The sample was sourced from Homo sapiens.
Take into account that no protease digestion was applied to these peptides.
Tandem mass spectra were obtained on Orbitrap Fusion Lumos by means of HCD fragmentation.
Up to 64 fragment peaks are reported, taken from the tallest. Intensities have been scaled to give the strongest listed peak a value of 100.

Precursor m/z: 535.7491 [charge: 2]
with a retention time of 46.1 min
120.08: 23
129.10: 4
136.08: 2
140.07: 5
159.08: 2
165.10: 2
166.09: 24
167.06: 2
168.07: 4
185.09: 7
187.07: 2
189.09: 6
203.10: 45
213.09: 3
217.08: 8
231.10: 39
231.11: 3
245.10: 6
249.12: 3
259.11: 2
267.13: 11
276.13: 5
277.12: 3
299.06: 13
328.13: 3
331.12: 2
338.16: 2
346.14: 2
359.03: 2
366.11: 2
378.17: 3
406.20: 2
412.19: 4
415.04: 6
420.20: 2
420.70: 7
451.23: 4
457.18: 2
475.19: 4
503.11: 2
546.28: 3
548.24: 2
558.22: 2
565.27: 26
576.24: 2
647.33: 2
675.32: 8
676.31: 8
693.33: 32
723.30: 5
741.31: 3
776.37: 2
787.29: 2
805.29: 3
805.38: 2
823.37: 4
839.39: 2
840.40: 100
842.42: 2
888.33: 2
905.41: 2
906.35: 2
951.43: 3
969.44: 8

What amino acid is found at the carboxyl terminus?
Phenylalanine, F.

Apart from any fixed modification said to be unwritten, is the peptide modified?
Modifications to report: none.

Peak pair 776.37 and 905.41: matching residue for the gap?
That is a gap of 129.04, so it matches glutamate (E) (residue mass 129.04).

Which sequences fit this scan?
TEFQNREF [99%]

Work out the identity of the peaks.
166.09 -> y1, 451.23 -> y3, 565.27 -> y4, 693.33 -> y5, 840.40 -> y6, 420.70 -> y6(2+), 969.44 -> y7, 231.10 -> b2, 378.17 -> b3, 776.37 -> b6, 905.41 -> b7, 277.12 -> y2-H2O, 548.24 -> y4-NH3, 675.32 -> y5-H2O, 676.31 -> y5-NH3, 338.16 -> y5-H2O(2+), 823.37 -> y6-NH3, 412.19 -> y6-NH3(2+), 951.43 -> y7-H2O, 213.09 -> b2-H2O, 203.10 -> a2, 276.13 -> internal-FQ, 546.28 -> internal-FQNR, 120.08 -> imm F

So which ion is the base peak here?
The ion at m/z 840.40 is y6, corresponding to the last 6 residues (FQNREF), charge 1+.